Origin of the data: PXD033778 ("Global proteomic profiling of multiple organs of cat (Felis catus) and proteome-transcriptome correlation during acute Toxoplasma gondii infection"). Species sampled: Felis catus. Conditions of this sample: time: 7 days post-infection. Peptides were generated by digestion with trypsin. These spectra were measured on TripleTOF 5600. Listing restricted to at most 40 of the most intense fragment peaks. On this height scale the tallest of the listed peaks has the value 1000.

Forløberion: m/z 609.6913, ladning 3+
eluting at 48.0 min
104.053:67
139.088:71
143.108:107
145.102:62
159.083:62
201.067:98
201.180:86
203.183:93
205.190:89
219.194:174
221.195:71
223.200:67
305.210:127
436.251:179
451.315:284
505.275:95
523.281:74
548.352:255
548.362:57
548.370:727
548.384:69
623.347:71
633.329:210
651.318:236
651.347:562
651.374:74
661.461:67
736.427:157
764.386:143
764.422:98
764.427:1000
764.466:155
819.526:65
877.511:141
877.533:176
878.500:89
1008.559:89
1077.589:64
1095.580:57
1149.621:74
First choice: [iTRAQ8plex]-MSQLIMSALPK[iTRAQ8plex] (99%)
Modifications: an iTRAQ 8-plex tag on the N-terminus and an iTRAQ 8-plex tag on K11; Monoisotopic mass: 1826.0619 Da; Intensity explained: 63%; Taxon: Felis catus; Neutral mass: 1826.052 Da; Order not shown by the fragments: none
What each peak is:
104.053:67 <imm. M>
139.088:71 <?>
143.108:107 <?>
145.102:62 <?>
159.083:62 <?>
201.067:98 <?>
201.180:86 <?>
203.183:93 <?>
205.190:89 <?>
219.194:174 <?>
221.195:71 <?>
223.200:67 <?>
305.210:127 <intact tag>
436.251:179 <b_1>
451.315:284 <y_1>
505.275:95 <b_2-H2O>
523.281:74 <b_2>
548.352:255 <?>
548.362:57 <?>
548.370:727 <y_2>
548.384:69 <?>
623.347:71 <a_3>
633.329:210 <b_3-H2O>
651.318:236 <?>
651.347:562 <b_3>
651.374:74 <?>
661.461:67 <y_3>
736.427:157 <a_4>
764.386:143 <?>
764.422:98 <?>
764.427:1000 <b_4>
764.466:155 <?>
819.526:65 <y_5>
877.511:141 <b_5>
877.533:176 <?>
878.500:89 <?>
1008.559:89 <b_6>
1077.589:64 <b_7-H2O>
1095.580:57 <b_7>
1149.621:74 <?>